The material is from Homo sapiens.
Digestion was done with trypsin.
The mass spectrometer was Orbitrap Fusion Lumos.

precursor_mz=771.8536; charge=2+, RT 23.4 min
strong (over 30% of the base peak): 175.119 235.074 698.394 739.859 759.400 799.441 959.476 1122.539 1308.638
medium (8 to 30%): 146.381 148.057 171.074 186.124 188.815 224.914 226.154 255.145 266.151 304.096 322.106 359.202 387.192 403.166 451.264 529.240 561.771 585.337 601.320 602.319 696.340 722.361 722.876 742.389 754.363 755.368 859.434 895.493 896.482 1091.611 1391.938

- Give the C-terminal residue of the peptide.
  It is arginine (R).

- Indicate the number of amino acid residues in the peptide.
  13 residues long.

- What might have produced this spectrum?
  #1 SM(ox)SVYC(cam)TPNKPSR: secure, 99%

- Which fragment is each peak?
  171.074 -> b_2-64, 175.119 -> y_1, 226.154 -> internal-KP, 235.074 -> b_2, 304.096 -> b_3-18, 322.106 -> b_3, 359.202 -> y_3, 403.166 -> b_4-18, 561.771 -> y_9^2, 698.394 -> y_6, 739.859 -> p-64^2, 799.441 -> y_7, 959.476 -> y_8, 1122.539 -> y_9, 1308.638 -> y_11